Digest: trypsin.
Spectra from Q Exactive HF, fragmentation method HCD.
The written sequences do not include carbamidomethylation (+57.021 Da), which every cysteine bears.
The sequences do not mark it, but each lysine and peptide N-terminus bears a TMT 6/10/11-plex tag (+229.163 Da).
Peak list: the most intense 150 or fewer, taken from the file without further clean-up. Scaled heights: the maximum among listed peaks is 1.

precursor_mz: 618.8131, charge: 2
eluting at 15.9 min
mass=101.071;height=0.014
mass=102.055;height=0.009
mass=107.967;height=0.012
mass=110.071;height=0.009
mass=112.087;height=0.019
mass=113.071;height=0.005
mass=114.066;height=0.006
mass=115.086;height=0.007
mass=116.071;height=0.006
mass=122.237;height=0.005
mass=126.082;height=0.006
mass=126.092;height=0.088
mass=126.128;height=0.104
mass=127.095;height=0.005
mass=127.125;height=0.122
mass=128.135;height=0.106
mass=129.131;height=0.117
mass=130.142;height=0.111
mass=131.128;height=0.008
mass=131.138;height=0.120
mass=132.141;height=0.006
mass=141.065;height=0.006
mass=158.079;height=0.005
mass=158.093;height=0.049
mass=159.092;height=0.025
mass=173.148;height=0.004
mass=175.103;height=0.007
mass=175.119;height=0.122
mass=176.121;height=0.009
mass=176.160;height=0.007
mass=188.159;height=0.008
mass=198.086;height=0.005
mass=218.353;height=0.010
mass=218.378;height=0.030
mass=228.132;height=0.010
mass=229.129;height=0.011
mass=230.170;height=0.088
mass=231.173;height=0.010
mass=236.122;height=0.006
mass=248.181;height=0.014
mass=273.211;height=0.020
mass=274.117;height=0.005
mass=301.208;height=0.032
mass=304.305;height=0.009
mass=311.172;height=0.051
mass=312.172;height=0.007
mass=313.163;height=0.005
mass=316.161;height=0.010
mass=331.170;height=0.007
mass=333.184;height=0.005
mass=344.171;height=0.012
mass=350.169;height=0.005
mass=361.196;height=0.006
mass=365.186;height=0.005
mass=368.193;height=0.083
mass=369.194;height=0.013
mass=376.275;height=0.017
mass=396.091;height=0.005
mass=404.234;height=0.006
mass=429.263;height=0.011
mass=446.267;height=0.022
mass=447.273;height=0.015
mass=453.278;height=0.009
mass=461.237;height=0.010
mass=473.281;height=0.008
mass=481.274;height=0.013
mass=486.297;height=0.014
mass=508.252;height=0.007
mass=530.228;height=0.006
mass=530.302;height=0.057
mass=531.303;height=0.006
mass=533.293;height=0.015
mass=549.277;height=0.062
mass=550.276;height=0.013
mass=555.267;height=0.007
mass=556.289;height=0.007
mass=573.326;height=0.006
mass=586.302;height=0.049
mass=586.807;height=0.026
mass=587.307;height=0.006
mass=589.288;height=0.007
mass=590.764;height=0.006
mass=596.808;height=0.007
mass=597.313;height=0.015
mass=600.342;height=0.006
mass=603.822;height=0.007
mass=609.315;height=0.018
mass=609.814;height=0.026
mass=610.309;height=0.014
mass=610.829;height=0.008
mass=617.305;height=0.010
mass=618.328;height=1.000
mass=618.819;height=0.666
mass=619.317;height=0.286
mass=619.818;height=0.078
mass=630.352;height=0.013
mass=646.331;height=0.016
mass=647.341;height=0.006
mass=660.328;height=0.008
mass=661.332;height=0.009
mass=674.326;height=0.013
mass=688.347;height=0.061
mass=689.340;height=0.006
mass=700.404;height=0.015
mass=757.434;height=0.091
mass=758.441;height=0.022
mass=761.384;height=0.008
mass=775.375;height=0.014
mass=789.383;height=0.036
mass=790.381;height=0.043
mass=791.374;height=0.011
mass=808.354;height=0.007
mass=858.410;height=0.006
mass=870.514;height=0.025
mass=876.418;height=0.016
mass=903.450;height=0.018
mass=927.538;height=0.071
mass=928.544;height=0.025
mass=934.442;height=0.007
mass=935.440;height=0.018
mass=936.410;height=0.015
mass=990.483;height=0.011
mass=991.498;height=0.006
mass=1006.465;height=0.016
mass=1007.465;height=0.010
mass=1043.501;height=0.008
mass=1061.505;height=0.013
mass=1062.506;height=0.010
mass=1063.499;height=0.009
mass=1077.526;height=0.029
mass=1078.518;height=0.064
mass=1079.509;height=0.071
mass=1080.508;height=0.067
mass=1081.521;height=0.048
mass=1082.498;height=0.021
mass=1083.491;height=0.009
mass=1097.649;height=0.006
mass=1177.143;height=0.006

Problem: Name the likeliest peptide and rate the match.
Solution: AQSGDTSWR (confidence 99%)

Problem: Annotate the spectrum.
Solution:
imm(Q) 101.07
imm(R-NH3) 112.09
reporter ion 126.13
reporter ion 127.13
reporter ion 128.14
reporter ion 129.13
reporter ion 130.14
reporter ion 131.14
reporter ion 13C 132.14
y1-NH3 158.09
imm(W) 159.09
y1 175.12
y1 13C 176.12
whole tag 230.17
whole tag 13C 231.17
a1 273.21
b1 301.21
y2-NH3 344.17
y2 361.20
b2 429.26
y4 549.28
y4 13C 550.28
b4-NH3 556.29
b4 573.33
prec-H2O++ 609.81
b5 688.35
b6 789.38
y7 808.35
b7-H2O 858.41
b7 876.42
y8 936.41
Likely also present: ACQAELSAR, charge 2, m/z 617.83; its peaks: y3 333.18, y4 446.27, b2 461.24, b4 660.33, y8 934.44